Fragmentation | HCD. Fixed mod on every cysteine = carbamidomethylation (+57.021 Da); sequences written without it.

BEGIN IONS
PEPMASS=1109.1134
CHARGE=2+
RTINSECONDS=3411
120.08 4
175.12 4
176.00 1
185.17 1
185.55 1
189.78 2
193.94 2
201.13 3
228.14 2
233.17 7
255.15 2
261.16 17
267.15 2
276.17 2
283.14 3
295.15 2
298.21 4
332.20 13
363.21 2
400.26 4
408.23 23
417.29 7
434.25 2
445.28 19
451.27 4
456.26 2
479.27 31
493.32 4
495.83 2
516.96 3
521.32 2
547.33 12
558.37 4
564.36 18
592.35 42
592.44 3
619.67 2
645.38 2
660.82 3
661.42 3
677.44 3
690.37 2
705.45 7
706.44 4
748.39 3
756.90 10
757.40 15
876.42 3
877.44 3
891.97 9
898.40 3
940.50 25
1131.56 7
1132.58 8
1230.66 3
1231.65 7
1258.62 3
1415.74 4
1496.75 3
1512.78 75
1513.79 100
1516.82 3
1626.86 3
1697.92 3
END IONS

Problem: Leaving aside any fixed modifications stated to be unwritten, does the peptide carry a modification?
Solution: Modifications to report: none.

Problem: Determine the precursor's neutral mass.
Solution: The calculation (m/z − 1.00728) × 2 returns 2216.212 Da.

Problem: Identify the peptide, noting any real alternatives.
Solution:
#1 LFFIAIPGQVTEQQQLQTR - confident, 99%

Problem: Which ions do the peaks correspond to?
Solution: F immonium 120.08, y1 175.12, a2 233.17, b2 261.16, y2 276.17, int(PGQ) 283.14, int(IAI) 298.21, int(FIA) 332.20, b3 408.23, int(FIAI) 445.28, int(FFIA) 479.27, a4 493.32, b4 521.32, a5 564.36, b5 592.35, y5 645.38, a6 677.44, b6 705.45, y13-NH3++ 748.39, y13++ 756.90, y13++ isotope 757.40, y10 1230.66, y12 1415.74, y13 1512.78, y13 isotope 1513.79